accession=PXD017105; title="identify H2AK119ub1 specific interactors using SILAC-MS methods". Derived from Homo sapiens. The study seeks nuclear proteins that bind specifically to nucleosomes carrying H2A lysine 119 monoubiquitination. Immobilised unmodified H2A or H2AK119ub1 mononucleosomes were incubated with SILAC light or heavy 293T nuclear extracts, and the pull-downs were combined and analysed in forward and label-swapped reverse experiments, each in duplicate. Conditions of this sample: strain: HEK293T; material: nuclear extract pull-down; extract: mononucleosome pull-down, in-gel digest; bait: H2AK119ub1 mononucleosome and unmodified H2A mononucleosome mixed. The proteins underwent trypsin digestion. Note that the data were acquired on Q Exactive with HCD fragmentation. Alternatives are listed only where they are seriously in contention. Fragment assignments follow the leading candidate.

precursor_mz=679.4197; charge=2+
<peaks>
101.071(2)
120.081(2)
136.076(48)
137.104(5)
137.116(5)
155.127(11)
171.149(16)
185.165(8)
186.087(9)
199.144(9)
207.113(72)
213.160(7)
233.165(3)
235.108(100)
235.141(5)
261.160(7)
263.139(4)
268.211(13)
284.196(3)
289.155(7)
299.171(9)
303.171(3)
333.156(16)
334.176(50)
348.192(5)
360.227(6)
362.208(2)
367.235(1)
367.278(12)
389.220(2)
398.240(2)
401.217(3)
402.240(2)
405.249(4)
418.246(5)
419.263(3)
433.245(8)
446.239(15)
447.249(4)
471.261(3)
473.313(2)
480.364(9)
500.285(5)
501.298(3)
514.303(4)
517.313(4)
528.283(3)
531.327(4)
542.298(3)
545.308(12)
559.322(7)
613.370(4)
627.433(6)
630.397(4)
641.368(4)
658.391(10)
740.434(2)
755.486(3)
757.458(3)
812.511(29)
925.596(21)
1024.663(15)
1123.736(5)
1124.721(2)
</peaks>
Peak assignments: {"155.127": "y1", "268.211": "y2", "367.278": "y3", "480.364": "y4", "627.433": "y5", "755.486": "y6", "812.511": "y7", "925.596": "y8", "1024.663": "y9", "1123.736": "y10", "235.108": "b2", "334.176": "b3", "433.245": "b4", "137.116": "y1-H2O", "207.113": "a2", "405.249": "a4", "171.149": "int VV-CO", "185.165": "int VL-CO", "186.087": "int GQ", "199.144": "int VV", "213.160": "int VL", "233.165": "int FL-CO", "261.160": "int FL", "263.139": "int YV", "299.171": "int LGQ", "333.156": "int GQF", "360.227": "int FLV", "362.208": "int YVV", "389.220": "int QFL", "398.240": "int VLGQ", "446.239": "int LGQF", "473.313": "int FLVL", "101.071": "imm(Q)", "120.081": "imm(F)", "136.076": "imm(Y)"}
Top hit: AYVVLGQFLVLK[Label:13C(6)15N(2)], firm, 99%
Mods: a heavy SILAC label on K12
Molecular formula: C61[13C]6H108N12[15N]2O15
Precursor error: -0.9 ppm
Explained intensity: 81%
Organism: Homo sapiens
Order taken from the database: A1-Y2